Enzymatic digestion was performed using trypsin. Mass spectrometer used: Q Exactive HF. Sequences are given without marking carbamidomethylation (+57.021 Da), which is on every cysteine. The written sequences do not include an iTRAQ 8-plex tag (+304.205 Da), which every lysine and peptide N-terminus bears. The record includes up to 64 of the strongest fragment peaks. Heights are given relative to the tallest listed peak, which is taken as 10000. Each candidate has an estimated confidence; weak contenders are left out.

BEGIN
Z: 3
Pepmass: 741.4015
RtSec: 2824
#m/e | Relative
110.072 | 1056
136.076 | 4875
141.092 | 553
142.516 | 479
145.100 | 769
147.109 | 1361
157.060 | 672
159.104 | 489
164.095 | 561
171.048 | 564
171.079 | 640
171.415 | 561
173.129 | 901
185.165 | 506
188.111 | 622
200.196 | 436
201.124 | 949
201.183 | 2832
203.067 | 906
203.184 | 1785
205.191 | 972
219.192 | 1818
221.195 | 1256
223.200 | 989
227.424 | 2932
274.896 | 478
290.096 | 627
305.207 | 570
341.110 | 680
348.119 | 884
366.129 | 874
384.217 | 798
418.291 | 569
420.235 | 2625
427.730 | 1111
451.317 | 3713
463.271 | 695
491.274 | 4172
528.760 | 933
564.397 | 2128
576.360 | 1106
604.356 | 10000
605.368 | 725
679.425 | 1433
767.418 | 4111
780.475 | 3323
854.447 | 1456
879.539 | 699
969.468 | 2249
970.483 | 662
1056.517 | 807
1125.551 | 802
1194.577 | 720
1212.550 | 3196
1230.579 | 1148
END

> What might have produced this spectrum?
DAIYSDSSSLVTDLK
Est. probability: 99%

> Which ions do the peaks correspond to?
604.356 b3 | 136.076 imm(Y) | 491.274 b2 | 767.418 b4 | 451.317 y1 | 780.475 y4 | 1212.550 b9-H2O | 420.235 b1 | 969.468 b6 | 564.397 y2 | 854.447 b5 | 679.425 y3 | 1230.579 b9 | 576.360 a3 | 348.119 internal YSD-H2O | 366.129 internal YSD | 1056.517 b7 | 879.539 y5 | 463.271 a2 | 290.096 internal SDS